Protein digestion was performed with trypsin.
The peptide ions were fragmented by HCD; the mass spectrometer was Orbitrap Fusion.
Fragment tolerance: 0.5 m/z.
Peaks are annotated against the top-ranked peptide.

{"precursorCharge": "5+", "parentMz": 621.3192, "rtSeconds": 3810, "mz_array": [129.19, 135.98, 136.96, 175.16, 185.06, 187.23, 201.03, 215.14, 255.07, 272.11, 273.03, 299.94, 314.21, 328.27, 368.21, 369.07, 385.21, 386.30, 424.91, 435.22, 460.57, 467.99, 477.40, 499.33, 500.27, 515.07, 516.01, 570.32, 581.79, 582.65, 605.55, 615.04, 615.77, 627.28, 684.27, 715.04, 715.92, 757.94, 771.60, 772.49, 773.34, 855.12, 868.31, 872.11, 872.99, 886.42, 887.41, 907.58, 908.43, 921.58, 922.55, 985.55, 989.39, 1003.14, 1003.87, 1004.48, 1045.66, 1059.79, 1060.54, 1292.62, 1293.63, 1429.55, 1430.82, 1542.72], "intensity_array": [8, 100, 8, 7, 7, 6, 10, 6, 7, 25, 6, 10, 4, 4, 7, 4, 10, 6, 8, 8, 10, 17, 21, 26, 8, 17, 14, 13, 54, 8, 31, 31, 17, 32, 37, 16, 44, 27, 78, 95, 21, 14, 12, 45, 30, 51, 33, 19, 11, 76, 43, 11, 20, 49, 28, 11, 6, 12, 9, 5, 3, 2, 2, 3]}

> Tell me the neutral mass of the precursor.
A neutral mass of 3101.560 Da follows from (m/z − 1.00728) × 5.

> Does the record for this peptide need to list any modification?
No, none.

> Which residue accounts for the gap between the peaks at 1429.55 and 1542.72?
The peaks are 113.17 apart, matching leucine or isoleucine (L/I) with residue mass 113.08.

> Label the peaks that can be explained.
135.98	imm Y
175.16	y1
255.07	y2-NH3
272.11	y2
314.21	y6^2
385.21	y3
424.91	b7^2
460.57	b8^2
499.33	y4
500.27	y4 iso1
570.32	y5
581.79	b15^3
615.04	b16^3
627.28	y6
684.27	y7
771.60	y8
868.31	y9-H2O
872.11	b15^2
886.42	y9
887.41	y9 iso1
921.58	b16^2
985.55	y10
989.39	y27^3
1003.14	b17^2
1059.79	b18^2
1292.62	b11
1429.55	b12
1542.72	b13

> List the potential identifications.
HLRAQEIAMQNHLPCVYLVDSGGANLPR (prob. 99%)

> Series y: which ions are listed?
y1, y2, y3, y4, y5, y6, y7, y8, y9, y10 and y27.

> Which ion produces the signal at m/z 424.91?
m/z 424.91 = b7^2; the first 7 residues (HLRAQEI), charge 2+.

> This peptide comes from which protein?
Methylcrotonoyl-CoA carboxylase beta chain, mitochondrial (mccc2.S, A2VD97), residues 152 to 179 (not unique: other genes encoding it, 3).